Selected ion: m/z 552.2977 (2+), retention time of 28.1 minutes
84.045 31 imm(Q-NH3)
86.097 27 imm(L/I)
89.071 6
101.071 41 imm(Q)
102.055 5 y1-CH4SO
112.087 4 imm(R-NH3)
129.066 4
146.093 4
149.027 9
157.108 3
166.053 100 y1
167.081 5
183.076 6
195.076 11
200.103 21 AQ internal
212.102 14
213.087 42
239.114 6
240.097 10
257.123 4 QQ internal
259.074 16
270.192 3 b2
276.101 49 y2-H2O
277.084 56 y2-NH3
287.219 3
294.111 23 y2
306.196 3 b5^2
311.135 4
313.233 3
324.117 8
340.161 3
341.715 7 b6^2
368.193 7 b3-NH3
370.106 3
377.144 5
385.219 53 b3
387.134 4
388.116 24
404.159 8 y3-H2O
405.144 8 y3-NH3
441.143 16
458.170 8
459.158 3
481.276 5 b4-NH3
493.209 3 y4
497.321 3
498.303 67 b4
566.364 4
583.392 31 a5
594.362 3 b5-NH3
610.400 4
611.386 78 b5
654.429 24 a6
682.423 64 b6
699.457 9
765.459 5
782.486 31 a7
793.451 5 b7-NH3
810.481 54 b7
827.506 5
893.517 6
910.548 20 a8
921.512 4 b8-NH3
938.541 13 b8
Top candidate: RLDLIAQQM[+15.9949] - almost certain, 99%
Modified residues: oxidation on M9
Chemical formula: C46H82N14O15S
Share of listed intensity explained: 77%
Bonds covered: 7 of 8
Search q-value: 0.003
Source protein: V-type proton ATPase subunit E 1 (ATP6V1E1, P36543)
Location: 199-207
Order not fixed by the main ion series: R1-L2

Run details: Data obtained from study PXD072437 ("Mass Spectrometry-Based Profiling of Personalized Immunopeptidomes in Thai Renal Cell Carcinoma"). Organism: Homo sapiens. The sample: material: kidney tumour tissue; clinical group: renal cell carcinoma; extract: HLA class I immunopeptides (W6/32 immunoprecipitation); fraction: 4. The spectra come from peptides that were not subjected to protease digestion. Tandem mass spectra were obtained on Q Exactive HF.